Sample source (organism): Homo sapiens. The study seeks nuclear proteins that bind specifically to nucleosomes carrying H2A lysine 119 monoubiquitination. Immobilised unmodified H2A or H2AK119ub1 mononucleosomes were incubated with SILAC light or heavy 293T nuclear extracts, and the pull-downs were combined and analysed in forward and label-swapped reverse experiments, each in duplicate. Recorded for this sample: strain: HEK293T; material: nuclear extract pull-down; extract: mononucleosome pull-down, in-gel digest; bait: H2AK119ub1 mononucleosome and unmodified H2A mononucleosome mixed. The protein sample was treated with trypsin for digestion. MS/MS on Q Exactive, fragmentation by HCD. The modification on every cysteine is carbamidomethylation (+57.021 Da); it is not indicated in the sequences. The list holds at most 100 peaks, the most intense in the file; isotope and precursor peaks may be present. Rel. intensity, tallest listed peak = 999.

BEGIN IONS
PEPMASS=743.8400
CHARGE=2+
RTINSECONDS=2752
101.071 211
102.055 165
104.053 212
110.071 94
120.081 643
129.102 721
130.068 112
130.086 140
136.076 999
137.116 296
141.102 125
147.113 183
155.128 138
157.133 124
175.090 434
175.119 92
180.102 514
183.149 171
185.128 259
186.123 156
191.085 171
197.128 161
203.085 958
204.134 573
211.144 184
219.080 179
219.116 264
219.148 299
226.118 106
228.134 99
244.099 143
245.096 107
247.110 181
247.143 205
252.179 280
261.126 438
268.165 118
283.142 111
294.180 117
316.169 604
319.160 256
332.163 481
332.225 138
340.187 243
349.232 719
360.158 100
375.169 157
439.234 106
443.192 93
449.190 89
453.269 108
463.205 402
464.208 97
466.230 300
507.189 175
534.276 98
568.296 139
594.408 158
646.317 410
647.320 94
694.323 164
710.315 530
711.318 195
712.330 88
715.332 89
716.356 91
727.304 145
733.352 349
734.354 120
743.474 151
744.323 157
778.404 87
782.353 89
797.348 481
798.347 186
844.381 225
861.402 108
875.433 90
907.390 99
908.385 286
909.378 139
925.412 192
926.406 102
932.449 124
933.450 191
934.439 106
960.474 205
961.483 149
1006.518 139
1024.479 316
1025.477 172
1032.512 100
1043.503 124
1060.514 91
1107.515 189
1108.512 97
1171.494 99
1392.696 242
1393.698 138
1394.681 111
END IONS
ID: MAIM[Oxidation]VQSPM[Oxidation]FDGK
Posterior probability: 90%
Other contenders: M[Oxidation]AIMVQSPM[Oxidation]FDGK 5%
Elemental formula: C63H103N15O20S3
Calculated monoisotopic mass: 1485.6666 Da
From protein: Poly [ADP-ribose] polymerase 1 (PARP1, P09874)
Location: 35-47
Measured neutral mass: 1485.665 Da
Fragment assignments for the leading candidate: 101.071 = imm Q; 104.053 = imm M; 120.081 = imm F; 129.102 = y(1)-H2O; 130.086 = y(1)-NH3; 147.113 = y(1); 175.090 = a(2); 186.123 = y(2)-H2O; 203.085 = b(2); 204.134 = y(2); 316.169 = b(3); 319.160 = y(3); 332.163 = int. AIM[Oxidation]; 375.169 = int. M[Oxidation]VQ; 463.205 = b(4); 464.208 = b(4) iso1; 466.230 = y(4); 507.189 = int. PM[Oxidation]FD; 646.317 = y(6)-CH4SO; 647.320 = y(6)-CH4SO iso1; 710.315 = y(6); 711.318 = y(6) iso1; 733.352 = y(7)-CH4SO; 734.354 = y(7)-CH4SO iso1; 797.348 = y(7); 798.347 = y(7) iso1; 907.390 = y(8)-H2O; 908.385 = y(8)-NH3; 925.412 = y(8); 960.474 = y(9)-CH4SO; 961.483 = y(9)-CH4SO iso1; 1024.479 = y(9); 1025.477 = y(9) iso1; 1107.515 = y(10)-CH4SO; 1108.512 = y(10)-CH4SO iso1